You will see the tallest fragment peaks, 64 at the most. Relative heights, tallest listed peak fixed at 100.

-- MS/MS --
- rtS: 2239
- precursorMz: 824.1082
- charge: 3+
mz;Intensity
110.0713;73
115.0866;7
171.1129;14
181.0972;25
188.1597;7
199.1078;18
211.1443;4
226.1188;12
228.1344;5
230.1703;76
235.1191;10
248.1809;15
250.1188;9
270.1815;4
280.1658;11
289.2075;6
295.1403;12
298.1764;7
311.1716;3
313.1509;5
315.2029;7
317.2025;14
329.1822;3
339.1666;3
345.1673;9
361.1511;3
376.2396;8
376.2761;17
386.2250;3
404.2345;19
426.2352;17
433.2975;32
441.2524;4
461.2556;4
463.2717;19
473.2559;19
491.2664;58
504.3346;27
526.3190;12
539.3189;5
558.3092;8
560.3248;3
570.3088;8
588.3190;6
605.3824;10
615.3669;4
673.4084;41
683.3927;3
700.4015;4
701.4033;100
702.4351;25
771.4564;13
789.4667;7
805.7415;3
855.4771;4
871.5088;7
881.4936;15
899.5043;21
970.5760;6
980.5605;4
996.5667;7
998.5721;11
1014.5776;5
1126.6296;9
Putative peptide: [TMT6plex]-SSSPLPTVQLHPQS[Phospho]PTAGK[TMT6plex] [secure, 98%]
Error: -0.3 ppm
Matched intensity: 85%
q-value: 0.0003
Protein match: Protocadherin-7 (PCDH7, O60245)
Measured neutral mass: 2469.303 Da
Ion assignments: 376.2761: y1, 433.2975: y2, 504.3346: y3, 605.3824: y4, 702.4351: y5, 317.2025: b1, 404.2345: b2, 491.2664: b3, 588.3190: b4, 701.4033: b5, 899.5043: b7, 998.5721: b8, 1126.6296: b9, 771.4564: y6-H3PO4, 996.5667: y8-H3PO4, 386.2250: b2-H2O, 473.2559: b3-H2O, 570.3088: b4-H2O, 683.3927: b5-H2O, 881.4936: b7-H2O, 980.5605: b8-H2O, 289.2075: a1, 376.2396: a2, 463.2717: a3, 560.3248: a4, 673.4084: a5, 871.5088: a7, 970.5760: a8, 171.1129: internal-PT-CO, 181.0972: internal-PT-H2O, 199.1078: internal-PT, 211.1443: internal-PL, 226.1188: internal-PQ, 228.1344: internal-VQ, 235.1191: internal-HP, 280.1658: internal-SPL-H2O, 298.1764: internal-SPL, 311.1716: internal-TVQ-H2O, 329.1822: internal-TVQ, 426.2352: internal-PTVQ, 539.3189: internal-PTVQL, 110.0713: Imm-H, 230.1703: whole tag

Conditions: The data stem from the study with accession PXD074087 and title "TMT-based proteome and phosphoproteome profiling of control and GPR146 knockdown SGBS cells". Material from Homo sapiens was analysed. The digest was prepared with trypsin. Data were collected with HCD fragmentation on Orbitrap Fusion Lumos.